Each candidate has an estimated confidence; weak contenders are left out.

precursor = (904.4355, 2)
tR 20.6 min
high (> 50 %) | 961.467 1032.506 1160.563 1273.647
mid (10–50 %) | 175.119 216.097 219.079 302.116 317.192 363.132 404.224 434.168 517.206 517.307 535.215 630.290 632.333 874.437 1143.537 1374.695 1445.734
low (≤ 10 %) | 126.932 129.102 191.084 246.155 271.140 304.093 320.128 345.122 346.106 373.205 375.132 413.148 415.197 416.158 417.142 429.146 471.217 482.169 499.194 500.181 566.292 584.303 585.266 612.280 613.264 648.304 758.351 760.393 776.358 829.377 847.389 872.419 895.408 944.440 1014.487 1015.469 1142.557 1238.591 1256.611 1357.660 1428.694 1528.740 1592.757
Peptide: SQM(ox)ATLQASNQDLSAAR
Probability correct: 99%
Molecular formula: C71H122N24O29S
Calculated mass: 1806.8530 Da
Explained intensity: 89%
Bonds covered: 15 of 16
Observed mass: 1806.856 Da
Order not shown by the fragments: S1-Q2
What each peak is:
ion	m/z
y1	175.119
y2	246.155
y3	317.192
y4	404.224
y5	517.307
y6	632.333
y7	760.393
y8	874.437
y9	961.467
y10	1032.506
y11	1160.563
y12	1273.647
y13	1374.695
y14	1445.734
y15	1592.757
b2	216.097
b3	363.132
b4	434.168
b5	535.215
b6	648.304
b7	776.358
b8	847.389
y9-17	944.440
y10-18	1014.487
y10-17	1015.469
y11-18	1142.557
y11-17	1143.537
y12-17	1256.611
y13-17	1357.660
y14-17	1428.694
b3-18	345.122
b3-17	346.106
b4-18	416.158
b4-17	417.142
b5-64	471.217
b5-18	517.206
b6-64	584.303
b6-18	630.290
b7-18	758.351
M(ox)A-28 internal	191.084
M(ox)A internal	219.079
M(ox)AT-18 internal	302.116
M(ox)AT internal	320.128

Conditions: The protease here was trypsin. The technique used to fragment the peptides was HCD.